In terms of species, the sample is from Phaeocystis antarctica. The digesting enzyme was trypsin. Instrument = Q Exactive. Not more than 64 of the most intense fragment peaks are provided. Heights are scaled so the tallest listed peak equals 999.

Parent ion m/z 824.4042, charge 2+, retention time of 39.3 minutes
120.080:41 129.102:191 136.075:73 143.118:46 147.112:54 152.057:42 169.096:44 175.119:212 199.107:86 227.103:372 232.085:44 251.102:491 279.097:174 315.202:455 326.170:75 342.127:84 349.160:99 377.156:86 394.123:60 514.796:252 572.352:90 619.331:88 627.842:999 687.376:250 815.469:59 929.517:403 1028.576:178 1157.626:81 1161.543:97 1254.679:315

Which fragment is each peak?
136.075: imm(Y)
175.119: y1
199.107: internal PE-CO
227.103: internal PE
251.102: a2
279.097: b2
326.170: internal PEV
342.127: internal DPE
394.123: b3
514.796: y9++
572.352: y5
619.331: y11-NH3++
627.842: y11++
687.376: y6
815.469: y7
929.517: y8
1028.576: y9
1157.626: y10
1254.679: y11

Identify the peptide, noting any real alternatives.
DYDPEVNKDNVLAR
Estimated confidence: 99%

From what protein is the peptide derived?
Photosystem I P700 chlorophyll a apoprotein A2 (psaB, G9FI91), residues 397 to 410.

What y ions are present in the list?
y1, y5, y6, y7, y8, y9, y10 and y11.